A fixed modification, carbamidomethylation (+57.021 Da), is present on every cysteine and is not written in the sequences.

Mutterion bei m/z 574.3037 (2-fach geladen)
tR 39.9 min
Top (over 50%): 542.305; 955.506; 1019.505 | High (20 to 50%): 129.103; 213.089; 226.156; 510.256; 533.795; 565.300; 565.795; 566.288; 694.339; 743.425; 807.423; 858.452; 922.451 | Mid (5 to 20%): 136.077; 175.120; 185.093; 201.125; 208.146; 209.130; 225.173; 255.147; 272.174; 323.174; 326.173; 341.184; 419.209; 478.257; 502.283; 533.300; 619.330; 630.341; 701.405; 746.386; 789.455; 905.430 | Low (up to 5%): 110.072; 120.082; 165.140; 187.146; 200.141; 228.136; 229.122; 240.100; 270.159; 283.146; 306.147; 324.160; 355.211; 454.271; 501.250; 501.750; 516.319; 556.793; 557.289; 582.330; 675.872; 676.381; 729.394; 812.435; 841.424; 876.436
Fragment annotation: 175.12 = y(1)+, 272.17 = y(2)+, 419.21 = y(3)+, 694.34 = y(5)+, 807.42 = y(6)+, 922.45 = y(7)+, 1019.51 = y(8)+, 510.26 = y(8)++, 226.16 = b(2)+, 341.18 = b(3)+, 454.27 = b(4)+, 582.33 = b(5)+, 729.39 = b(6)+, 876.44 = b(7)+, 255.15 = y(2)-NH3+, 355.21 = y(3)-CH4SO+, 502.28 = y(4)-CH4SO+, 630.34 = y(5)-CH4SO+, 743.43 = y(6)-CH4SO+, 858.45 = y(7)-CH4SO+, 905.43 = y(7)-NH3+, 955.51 = y(8)-CH4SO+, 478.26 = y(8)-CH4SO++, 501.25 = y(8)-H2O++, 208.15 = b(2)-H2O+, 209.13 = b(2)-NH3+, 323.17 = b(3)-H2O+, 324.16 = b(3)-NH3+, 812.44 = b(7)-CH4SO+, 701.41 = a(6)+, 542.31 = precursor-CH4SO++, 565.30 = precursor-H2O++, 565.80 = precursor-NH3++, 185.09 = internal PD-CO, 201.13 = internal DL-CO, 213.09 = internal PD, 229.12 = internal DL, 326.17 = internal PDL, 120.08 = imm. F, 501.75 = y(8)-H2O++ iso1
Candidate peptides:
1. KPDLQFM[Oxidation]PR [0.99]
Modifications: oxidation on M7 | Formula: C51H82N14O14S | Share of listed intensity explained: 78% | Bonds covered: 8 of 8 | Taxon: Homo sapiens

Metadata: The sample comes from Homo sapiens. The spectra were recorded with HCD fragmentation.